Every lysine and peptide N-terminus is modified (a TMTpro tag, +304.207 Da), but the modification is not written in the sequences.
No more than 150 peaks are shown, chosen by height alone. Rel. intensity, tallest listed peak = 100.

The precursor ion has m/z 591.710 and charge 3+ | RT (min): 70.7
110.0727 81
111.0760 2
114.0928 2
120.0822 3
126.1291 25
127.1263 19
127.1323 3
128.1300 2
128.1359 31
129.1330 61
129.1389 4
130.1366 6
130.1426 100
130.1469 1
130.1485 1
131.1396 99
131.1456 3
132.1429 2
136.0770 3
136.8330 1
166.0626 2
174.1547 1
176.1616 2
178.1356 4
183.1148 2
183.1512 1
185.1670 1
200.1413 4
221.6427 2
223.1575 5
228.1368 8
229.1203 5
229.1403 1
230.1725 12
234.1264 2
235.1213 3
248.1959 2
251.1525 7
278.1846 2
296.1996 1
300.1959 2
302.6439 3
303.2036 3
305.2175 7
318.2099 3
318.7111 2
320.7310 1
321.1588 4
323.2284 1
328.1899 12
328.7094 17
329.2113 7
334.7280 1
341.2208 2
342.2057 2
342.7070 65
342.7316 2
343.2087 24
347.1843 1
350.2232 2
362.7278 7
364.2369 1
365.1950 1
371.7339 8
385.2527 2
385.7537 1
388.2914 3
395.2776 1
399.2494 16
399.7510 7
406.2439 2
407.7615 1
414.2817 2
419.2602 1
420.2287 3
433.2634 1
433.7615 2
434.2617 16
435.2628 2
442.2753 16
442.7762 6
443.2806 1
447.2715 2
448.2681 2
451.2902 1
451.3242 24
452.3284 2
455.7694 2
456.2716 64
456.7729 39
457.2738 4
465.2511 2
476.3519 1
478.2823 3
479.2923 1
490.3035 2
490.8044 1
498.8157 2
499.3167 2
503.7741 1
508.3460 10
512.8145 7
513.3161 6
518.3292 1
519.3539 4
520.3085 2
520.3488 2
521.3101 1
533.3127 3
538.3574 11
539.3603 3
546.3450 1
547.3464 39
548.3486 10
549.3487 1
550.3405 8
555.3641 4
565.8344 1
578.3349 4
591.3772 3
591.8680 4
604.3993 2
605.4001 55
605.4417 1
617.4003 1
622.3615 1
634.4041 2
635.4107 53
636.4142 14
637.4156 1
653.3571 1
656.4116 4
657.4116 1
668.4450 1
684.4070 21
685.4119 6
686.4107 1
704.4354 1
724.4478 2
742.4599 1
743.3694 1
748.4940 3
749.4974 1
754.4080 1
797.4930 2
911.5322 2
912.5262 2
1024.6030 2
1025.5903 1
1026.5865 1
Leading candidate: ELHINLIPSK at M+1 - 90%; HLLENLNALK - 5%
The fragments do not clearly separate these candidates.
Mods: only the fixed ones | Formula: C69[13C]14H140N16[15N]4O21 | Calculated mass: 1771.0853 Da | Share of listed intensity explained: 76%
Fragment ions under the best match:
- imm. H, 110.0727
- imm. H iso1, 111.0760
- tag reporter, 126.1291
- tag reporter, 127.1263
- tag reporter, 127.1323
- tag reporter, 128.1300
- tag reporter, 128.1359
- tag reporter, 129.1330
- tag reporter, 129.1389
- tag reporter, 130.1366
- tag reporter, 130.1426
- tag reporter, 130.1469
- tag reporter, 130.1485
- tag reporter, 131.1396
- tag reporter, 131.1456
- tag reporter, 132.1429
- internal-IN-CO, 200.1413
- internal-LH-CO, 223.1575
- internal-IN, 228.1368
- internal-IN iso1, 229.1403
- internal-LH, 251.1525
- tag ion, 305.2175
- y3++, 318.2099
- y3++ iso1, 318.7111
- internal-INL, 341.2208
- b3++, 342.7070
- b3++ iso1, 343.2087
- internal-LHI, 364.2369
- internal-HIN, 365.1950
- b4++, 399.2494
- b4++ iso1, 399.7510
- b1, 434.2617
- b1 iso1, 435.2628
- y1, 451.3242
- y1 iso1, 452.3284
- b5++, 456.2716
- b5++ iso1, 456.7729
- b5++ iso2, 457.2738
- internal-LHIN, 478.2823
- b6++, 512.8145
- b6++ iso1, 513.3161
- a2, 519.3539
- y2-H2O, 520.3488
- y2, 538.3574
- y2 iso1, 539.3603
- b2, 547.3464
- b2 iso1, 548.3486
- b2 iso2, 549.3487
- precursor+++, 591.3772
- y3-H2O, 617.4003
- y3, 635.4107
- y3 iso1, 636.4142
- y3 iso2, 637.4156
- a3, 656.4116
- a3 iso1, 657.4116
- b3, 684.4070
- b3 iso1, 685.4119
- b3 iso2, 686.4107
- y4, 748.4940
- y4 iso1, 749.4974
- b4, 797.4930
- b5, 911.5322

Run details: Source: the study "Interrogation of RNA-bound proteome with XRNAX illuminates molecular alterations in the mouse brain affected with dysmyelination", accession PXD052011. Material from Mus musculus was analysed. Recorded for this sample: material: whole brain. The proteins underwent trypsin digestion. Fragmentation was carried out by HCD, with Q Exactive HF-X as the instrument.